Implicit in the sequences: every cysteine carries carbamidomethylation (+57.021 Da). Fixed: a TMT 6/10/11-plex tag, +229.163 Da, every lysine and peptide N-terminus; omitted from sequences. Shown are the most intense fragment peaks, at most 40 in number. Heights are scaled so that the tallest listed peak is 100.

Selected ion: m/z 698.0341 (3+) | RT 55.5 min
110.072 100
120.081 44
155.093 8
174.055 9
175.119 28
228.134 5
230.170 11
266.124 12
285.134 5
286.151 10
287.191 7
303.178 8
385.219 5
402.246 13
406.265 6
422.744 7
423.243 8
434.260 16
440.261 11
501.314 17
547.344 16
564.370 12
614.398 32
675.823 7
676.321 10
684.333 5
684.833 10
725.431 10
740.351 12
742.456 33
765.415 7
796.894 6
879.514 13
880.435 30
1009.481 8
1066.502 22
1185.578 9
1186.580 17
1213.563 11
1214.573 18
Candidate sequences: {"GFLW[Dioxidation]DEGFHQLVVQR": "fairly confident, 90%"}
Mods: dioxidation on W4; Monoisotopic mass: 2091.0741 Da; Error: +3.1 ppm; Bond coverage: 14 of 14; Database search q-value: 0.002; Measured neutral mass: 2091.080 Da; Stretches of unproven order: none
Marked peaks:
| m/z | ion |
|---|---|
| 110.07 | immonium H |
| 120.08 | immonium F |
| 742.46 | y(6) |
| 614.40 | y(5) |
| 880.44 | b(5) |
| 175.12 | y(1) |
| 1066.50 | b(7) |
| 501.31 | y(4) |
| 547.34 | b(3) |
| 434.26 | b(2) |
| 402.25 | y(3) |
| 879.51 | y(7) |
| 266.12 | int. HQ |
| 1213.56 | b(8) |
| 440.26 | y(7)(2+) |
| 230.17 | tag ion |
| 286.15 | y(2)-17 |
| 725.43 | y(6)-17 |
| 676.32 | b(9)(2+) M+1 |
| 1185.58 | a(8) |
| 1009.48 | b(6) |
| 303.18 | y(2) |
| 287.19 | b(1) |
| 675.82 | b(9)(2+) |
| 765.42 | b(4) |
| 406.27 | a(2) |
| 385.22 | y(3)-17 |
| 285.13 | int. FH |
| 228.13 | int. VQ |

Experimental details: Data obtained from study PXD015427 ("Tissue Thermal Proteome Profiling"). organism=Rattus norvegicus. The proteins underwent trypsin digestion. Tandem mass spectra were obtained on Q Exactive by means of HCD fragmentation.